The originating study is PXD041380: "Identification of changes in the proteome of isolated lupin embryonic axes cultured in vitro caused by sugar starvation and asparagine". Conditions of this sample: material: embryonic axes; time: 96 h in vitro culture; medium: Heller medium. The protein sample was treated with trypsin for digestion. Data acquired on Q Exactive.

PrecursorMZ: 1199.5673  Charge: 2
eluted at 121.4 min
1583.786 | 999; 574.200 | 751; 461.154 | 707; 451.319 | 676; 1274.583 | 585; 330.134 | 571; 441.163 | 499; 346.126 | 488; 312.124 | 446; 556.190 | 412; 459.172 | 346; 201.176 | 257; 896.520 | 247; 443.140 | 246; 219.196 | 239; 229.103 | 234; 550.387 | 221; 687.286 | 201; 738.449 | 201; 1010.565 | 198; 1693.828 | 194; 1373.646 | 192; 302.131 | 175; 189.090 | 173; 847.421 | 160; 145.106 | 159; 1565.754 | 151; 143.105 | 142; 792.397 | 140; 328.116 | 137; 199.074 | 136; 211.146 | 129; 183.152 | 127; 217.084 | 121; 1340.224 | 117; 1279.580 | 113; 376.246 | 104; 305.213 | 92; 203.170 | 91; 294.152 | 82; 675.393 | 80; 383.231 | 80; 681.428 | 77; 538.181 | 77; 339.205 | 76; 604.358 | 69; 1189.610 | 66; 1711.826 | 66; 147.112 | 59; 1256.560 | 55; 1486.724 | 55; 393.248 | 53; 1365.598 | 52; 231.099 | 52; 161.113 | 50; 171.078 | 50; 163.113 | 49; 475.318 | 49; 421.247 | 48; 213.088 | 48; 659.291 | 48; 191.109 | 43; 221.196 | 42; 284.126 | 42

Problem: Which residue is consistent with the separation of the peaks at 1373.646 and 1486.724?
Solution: The spacing of 113.078 matches leucine or isoleucine (L/I), whose residue mass is 113.084.

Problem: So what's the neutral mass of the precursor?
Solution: Computed: 2397.120 Da. Method: (m/z − 1.00728) × 2.

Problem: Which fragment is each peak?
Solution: 199.074 int DT-H2O | 211.146 int PL | 213.088 int TE-H2O | 217.084 int DT | 231.099 int TE | 302.131 a(3) | 305.213 cleaved tag | 312.124 b(3)-H2O | 328.116 int DTE-H2O | 330.134 b(3) | 339.205 int IQP | 346.126 int DTE | 441.163 b(4)-H2O | 451.319 y(1) | 459.172 b(4) | 461.154 int DTED | 550.387 y(2) | 556.190 b(5)-H2O | 574.200 b(5) | 659.291 a(6) | 681.428 y(3) | 687.286 b(6) | 738.449 y(4) | 792.397 y(12)^2+ | 847.421 y(13)-H2O^2+ | 896.520 y(6) | 1010.565 y(7) | 1256.560 y(9)-H2O | 1274.583 y(9) | 1373.646 y(10) | 1486.724 y(11) | 1565.754 y(12)-H2O | 1583.786 y(12) | 1693.828 y(13)-H2O | 1711.826 y(13)

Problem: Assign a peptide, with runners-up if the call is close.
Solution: {"(ac)-ADTEDIQPLVC(mmts)DNGTGMVK(itraq8)": "99%"}

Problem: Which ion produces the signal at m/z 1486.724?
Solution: The ion observed at m/z 1486.724 is y(11). It represents the last 11 residues (LVCDNGTGMVK), charge 1+.

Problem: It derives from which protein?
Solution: Putative Actin family (Lalb_Chr17g0336151, A0A6A4NNC3, Lupinus albus), residues 2 to 20 (not unique: other genes encoding it, 3).

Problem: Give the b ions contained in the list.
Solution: b3, b4, b5 and b6.